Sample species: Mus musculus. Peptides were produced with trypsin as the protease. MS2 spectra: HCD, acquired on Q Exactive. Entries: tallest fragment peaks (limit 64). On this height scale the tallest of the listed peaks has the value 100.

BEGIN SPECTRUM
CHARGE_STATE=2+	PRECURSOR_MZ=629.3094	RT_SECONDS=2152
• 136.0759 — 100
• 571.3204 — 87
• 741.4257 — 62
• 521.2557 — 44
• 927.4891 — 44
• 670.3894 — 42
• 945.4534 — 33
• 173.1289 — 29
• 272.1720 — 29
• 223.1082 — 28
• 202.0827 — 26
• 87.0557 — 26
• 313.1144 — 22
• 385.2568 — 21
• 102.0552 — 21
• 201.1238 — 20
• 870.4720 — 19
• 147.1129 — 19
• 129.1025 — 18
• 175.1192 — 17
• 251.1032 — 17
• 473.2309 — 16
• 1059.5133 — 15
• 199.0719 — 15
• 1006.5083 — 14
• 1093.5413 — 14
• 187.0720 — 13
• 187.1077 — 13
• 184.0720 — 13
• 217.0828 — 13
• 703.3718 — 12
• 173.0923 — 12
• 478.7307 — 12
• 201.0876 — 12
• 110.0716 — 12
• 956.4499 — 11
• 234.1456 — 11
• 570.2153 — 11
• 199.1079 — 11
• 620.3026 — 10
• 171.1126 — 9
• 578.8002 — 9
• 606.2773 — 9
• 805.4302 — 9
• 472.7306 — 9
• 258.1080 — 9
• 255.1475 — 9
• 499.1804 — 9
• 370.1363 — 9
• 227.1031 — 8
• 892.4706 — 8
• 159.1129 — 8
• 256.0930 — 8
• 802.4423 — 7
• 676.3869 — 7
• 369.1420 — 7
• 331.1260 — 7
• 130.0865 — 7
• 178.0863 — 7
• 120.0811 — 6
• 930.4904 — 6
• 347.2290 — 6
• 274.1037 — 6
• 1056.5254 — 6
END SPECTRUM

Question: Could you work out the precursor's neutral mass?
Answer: Using (m/z − 1.00728) × 2, the mass is 1256.604 Da.

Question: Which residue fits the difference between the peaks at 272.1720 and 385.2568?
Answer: Difference 113.0848, in line with leucine or isoleucine (L/I) (residue mass 113.0841).

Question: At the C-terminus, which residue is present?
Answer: Arginine (R)

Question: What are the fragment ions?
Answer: 87.0557 a2 | 102.0552 E immonium | 171.1126 int AV | 173.0923 int EA-CO | 175.1192 y1 | 184.0720 b3-H2O | 187.0720 int Q(deam)G | 199.0719 int SQ(deam)-H2O | 201.0876 int EA | 202.0827 b3 | 217.0828 int SQ(deam) | 255.1475 y2-NH3 | 256.0930 int GSQ(deam)-H2O | 258.1080 int GEA | 272.1720 y2 | 274.1037 int GSQ(deam) | 313.1144 b4-H2O | 331.1260 b4 | 370.1363 b5-H2O | 385.2568 y3 | 499.1804 b6-H2O | 570.2153 b7-H2O | 571.3204 y5 | 620.3026 precursor-H2O^2+ | 670.3894 y6 | 741.4257 y7 | 870.4720 y8 | 927.4891 y9 | 1056.5254 y10

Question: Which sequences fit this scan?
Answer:
- GGSQ(deam)GEAVGELPR (confident)

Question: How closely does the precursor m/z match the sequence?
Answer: The error is +3.6 ppm relative to the theoretical m/z of 629.3071.

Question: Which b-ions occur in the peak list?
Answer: b3 and b4.

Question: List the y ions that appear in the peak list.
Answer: y1, y2, y3, y5, y6, y7, y8, y9 and y10.

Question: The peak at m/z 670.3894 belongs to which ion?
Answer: The m/z 670.3894 peak is y6, meaning the last 6 residues (VGELPR), charge 1+.